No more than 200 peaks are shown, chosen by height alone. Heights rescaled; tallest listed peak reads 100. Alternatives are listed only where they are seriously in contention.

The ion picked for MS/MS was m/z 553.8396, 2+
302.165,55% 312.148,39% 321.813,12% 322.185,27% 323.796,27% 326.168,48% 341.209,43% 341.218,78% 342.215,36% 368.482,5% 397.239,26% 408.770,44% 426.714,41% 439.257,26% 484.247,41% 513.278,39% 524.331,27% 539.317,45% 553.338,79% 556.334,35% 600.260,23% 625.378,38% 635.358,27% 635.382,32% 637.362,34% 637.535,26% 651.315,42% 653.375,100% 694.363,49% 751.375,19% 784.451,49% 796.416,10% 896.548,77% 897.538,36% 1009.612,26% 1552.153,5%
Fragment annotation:
y3+ +PPK	341.218
y8+	896.548
y9+ +L	1009.612
b4+	439.257
b6+ +LT	653.375
b6-H2O+	635.382
Top candidate: PLIDLTIPPK
P(correct): 98%
Other contenders: nothing close
Elemental formula: C53H91N11O14; Bond coverage: 5 of 9

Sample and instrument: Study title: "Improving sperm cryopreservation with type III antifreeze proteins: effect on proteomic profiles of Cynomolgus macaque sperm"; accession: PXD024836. Sample conditions: organism: Macaca fascicularis; material: sperm. Enzymatic digestion was performed using trypsin. For these measurements the instrument was timsTOF Pro.